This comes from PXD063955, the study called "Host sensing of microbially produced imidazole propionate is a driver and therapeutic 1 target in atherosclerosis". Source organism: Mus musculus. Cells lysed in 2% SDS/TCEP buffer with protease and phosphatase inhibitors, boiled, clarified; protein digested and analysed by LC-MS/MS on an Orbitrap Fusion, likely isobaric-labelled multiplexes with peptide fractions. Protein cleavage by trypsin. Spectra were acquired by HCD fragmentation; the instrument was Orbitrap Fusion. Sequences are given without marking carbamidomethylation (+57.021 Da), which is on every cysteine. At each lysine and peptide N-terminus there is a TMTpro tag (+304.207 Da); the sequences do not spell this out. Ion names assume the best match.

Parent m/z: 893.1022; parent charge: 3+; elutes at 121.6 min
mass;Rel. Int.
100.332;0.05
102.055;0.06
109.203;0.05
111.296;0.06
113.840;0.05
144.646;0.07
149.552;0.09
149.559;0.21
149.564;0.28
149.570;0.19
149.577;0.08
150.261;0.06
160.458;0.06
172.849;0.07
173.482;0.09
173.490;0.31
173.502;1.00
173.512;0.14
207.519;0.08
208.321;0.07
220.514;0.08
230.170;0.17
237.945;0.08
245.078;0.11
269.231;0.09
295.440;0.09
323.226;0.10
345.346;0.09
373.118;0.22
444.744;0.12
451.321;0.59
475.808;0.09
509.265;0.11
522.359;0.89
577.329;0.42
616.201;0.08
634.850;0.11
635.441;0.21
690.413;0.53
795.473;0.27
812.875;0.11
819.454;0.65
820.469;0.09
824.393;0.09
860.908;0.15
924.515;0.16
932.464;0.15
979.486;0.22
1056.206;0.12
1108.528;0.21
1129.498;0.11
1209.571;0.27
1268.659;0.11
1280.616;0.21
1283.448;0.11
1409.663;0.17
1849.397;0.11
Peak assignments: y1 (451.321) | y2 (522.359) | y3 (635.441) | y4 (795.473) | y5 (924.515) | y8 (1268.659) | b4 (577.329) | b5 (690.413) | b6 (819.454) | b7 (979.486) | b8 (1108.528) | b9 (1209.571) | b10 (1280.616) | b11 (1409.663) | imm(E) (102.055)
Putative peptide: SGGAIECETAENTEECIAK
Reliability: 99%
Next best: -
Mods: only the fixed ones | Elemental formula: C97[13C]14H183N25[15N]4O42S2 | Monoisotopic mass: 2676.2868 Da | Error: -0.8 ppm | Explained intensity: 47% | Cleavages seen: 13 of 18 | Protein match: Serotransferrin (TF, Q29443) | Position in protein: 384-402 | Organism: Bos taurus | Peptide ends: one end was not made by the enzyme | Order taken from the database: S1-A4, N12-E14